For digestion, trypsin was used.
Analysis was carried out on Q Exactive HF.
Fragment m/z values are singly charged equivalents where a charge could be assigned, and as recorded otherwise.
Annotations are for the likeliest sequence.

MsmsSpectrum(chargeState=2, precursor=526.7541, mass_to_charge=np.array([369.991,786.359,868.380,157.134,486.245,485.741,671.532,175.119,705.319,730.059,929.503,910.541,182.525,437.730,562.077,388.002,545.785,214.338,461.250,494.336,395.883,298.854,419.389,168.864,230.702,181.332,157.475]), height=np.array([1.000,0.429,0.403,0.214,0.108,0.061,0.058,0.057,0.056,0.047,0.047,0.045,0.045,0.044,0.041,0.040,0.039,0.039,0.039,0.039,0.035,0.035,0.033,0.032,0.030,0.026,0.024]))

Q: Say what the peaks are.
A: a2 = 157.13 | y1 = 175.12 | y4 = 461.25 | y6 = 705.32 | y7 = 868.38

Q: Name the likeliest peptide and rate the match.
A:
1. AIYDETQGR (almost certain, 98%)